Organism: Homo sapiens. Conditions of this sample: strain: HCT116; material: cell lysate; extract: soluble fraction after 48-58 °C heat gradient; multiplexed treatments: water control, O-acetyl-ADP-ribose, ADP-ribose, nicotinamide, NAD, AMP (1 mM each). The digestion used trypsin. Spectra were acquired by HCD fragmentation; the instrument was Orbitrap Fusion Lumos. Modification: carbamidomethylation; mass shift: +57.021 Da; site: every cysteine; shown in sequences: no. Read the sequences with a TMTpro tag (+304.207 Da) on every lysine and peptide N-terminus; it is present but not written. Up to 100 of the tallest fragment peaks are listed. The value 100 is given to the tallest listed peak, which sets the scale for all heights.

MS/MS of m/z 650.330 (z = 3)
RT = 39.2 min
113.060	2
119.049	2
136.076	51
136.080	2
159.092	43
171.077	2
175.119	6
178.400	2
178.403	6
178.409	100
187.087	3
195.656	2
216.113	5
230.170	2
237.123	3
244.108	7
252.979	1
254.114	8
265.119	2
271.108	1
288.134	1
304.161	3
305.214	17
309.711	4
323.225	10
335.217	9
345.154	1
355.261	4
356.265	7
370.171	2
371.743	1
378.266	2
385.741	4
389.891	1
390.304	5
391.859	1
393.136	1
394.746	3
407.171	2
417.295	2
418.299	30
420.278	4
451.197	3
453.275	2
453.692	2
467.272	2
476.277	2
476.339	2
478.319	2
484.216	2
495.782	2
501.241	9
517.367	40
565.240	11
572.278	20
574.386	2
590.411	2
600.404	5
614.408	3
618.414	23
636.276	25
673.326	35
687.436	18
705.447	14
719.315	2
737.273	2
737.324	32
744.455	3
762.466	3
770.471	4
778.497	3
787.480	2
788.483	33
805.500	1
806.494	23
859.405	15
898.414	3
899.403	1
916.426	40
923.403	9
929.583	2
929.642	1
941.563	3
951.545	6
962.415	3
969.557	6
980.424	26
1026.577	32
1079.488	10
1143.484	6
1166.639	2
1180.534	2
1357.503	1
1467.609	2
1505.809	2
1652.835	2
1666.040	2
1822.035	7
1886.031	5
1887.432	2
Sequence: IVTSTYGWTANM(ox)ER 99%
Modified residues: oxidation on M12 | Monoisotopic mass: 1947.9685 Da | Matched intensity: 71% | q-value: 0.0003 | Termini: one end was not made by the enzyme | Stretches of unproven order: none
Peak assignments: 136.08 Y immonium | 159.09 W immonium | 517.37 b2 | 916.43 y8-64 | 673.33 y6-64 | 788.48 b5-18 | 737.32 y6 | 1026.58 b7 | 418.30 b1 | 980.42 y8 | 636.28 y5 | 806.49 b5 | 618.41 b3 | 572.28 y5-64 | 687.44 b4-18 | 305.21 cleaved tag | 859.41 y7-64 | 705.45 b4 | 565.24 y4 | 1079.49 y9-64 | 923.40 y7 | 501.24 y4-64 | 244.11 int(GW) | 175.12 y1 | 1143.48 y9 | 951.55 b6-18 | 969.56 b6 | 390.30 a1 | 600.40 b3-18 | 216.11 int(GW-28) | 304.16 y2 | 451.20 y3 | 941.56 a6 | 962.42 y8-18 | 778.50 a5 | 237.12 int(TY-28) | 265.12 int(TY) | 1180.53 y10-64 | 719.32 y6-18 | 453.69 y7-17^2 | 407.17 int(YGW) | 345.15 int(GWT) | 288.13 int(WT)